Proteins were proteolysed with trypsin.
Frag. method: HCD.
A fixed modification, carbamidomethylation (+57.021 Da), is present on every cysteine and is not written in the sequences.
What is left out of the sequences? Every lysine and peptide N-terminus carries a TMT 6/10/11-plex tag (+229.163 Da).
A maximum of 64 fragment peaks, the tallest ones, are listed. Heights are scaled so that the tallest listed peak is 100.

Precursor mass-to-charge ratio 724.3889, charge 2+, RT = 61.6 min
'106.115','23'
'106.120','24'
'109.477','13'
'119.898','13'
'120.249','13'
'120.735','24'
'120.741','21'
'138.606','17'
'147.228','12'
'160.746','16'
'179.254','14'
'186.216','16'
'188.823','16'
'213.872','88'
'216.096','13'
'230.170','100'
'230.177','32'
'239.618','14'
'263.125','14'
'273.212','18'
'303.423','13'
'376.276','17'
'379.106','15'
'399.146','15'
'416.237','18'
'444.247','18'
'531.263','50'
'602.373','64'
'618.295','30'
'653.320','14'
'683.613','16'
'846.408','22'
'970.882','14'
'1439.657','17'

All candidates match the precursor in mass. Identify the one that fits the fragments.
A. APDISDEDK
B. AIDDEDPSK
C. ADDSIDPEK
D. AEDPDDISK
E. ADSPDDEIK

Choice C, ADDSIDPEK.

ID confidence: confident
Explained peaks:
m/z 230.17: whole tag
m/z 273.21: a1
m/z 376.28: y1
m/z 416.24: b2
m/z 531.26: b3
m/z 602.37: y3
m/z 618.30: b4
m/z 846.41: b6